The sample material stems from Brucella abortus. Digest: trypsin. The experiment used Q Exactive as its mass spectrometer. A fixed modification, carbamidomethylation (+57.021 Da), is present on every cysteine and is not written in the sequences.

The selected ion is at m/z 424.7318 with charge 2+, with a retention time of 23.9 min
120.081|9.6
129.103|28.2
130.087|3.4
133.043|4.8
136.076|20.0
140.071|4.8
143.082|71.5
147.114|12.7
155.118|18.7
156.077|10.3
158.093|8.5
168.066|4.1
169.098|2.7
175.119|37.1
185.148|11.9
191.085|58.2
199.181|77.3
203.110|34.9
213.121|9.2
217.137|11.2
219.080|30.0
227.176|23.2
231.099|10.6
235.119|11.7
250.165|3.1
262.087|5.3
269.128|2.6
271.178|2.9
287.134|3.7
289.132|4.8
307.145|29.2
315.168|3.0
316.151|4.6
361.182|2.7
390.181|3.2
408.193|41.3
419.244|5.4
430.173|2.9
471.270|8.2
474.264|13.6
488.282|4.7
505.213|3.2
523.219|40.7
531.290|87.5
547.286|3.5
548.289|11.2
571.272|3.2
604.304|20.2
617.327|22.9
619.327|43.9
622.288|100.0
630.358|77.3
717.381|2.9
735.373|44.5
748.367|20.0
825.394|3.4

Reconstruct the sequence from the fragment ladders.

The precursor appears at m/z 424.7318 with charge 2+; its neutral mass is 847.449 Da.

Stepping through the y ions from the C-terminus, beginning from water plus a proton (19.018):
y1 147.114: +128.096 = K
y2 307.145: +160.031 = C(+57.02)
y3 408.193: +101.048 = T
y4 523.219: +115.026 = D
y5 622.288: +99.069 = V
y6 735.373: +113.085 = L/I
What is left from the last y ion to MH+: 113.08 = L/I

Peptide match ILVDTCK; calc. mass 847.447 Da. The ladders do not distinguish L from I.

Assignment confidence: 99%
Identified fragments: [(147.114, "y1"), (307.145, "y2"), (408.193, "y3"), (523.219, "y4"), (622.288, "y5"), (735.373, "y6"), (227.176, "b2"), (129.103, "y1-H2O"), (130.087, "y1-NH3"), (289.132, "y2-H2O"), (390.181, "y3-H2O"), (505.213, "y4-H2O"), (199.181, "a2"), (316.151, "int(VDT)"), (133.043, "immonium C(cam)")]
Probable second peptide in the scan: TEAEMLR [z=2] - y1 175.119, b2 231.099, y3 419.244, y4 548.289, y5 619.327, y6 748.367